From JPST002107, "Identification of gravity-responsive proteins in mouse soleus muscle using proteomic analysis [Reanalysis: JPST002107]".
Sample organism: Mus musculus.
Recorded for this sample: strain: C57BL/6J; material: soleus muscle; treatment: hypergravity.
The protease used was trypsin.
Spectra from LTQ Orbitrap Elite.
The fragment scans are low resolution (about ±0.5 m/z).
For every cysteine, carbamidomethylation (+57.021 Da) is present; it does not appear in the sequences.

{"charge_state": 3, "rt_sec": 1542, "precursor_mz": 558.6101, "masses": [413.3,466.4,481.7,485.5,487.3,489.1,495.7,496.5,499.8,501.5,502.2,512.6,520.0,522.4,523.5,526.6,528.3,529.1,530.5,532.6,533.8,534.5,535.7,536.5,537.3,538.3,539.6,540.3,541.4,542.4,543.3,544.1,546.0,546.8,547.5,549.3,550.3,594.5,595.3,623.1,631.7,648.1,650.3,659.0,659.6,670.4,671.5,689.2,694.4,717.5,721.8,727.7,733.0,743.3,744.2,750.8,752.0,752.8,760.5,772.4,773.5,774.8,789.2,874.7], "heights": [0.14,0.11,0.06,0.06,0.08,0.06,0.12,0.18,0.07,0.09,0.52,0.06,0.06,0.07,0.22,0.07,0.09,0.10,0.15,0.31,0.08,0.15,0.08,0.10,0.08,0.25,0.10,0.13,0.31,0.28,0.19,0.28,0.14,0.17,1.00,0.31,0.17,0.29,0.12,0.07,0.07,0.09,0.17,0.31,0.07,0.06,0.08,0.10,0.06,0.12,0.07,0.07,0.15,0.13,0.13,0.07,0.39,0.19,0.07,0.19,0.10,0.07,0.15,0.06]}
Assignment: GNWEKQFNKEHTR (prob. 0.99)
PTMs: none; Calculated monoisotopic mass: 1672.8070 Da; Precursor error: +0.9 ppm; Cleavages seen: 7 of 12; Observed mass: 1672.808 Da; Order taken from the database: G1-N2, F7-N8, K9-E10, H11-R13
Fragment annotation:
752.0 → y11++
659.0 → y10++
594.5 → y9++
530.5 → y8++
413.3 → y3
743.3 → b6
466.4 → y7++
487.3 → b4
670.4 → y5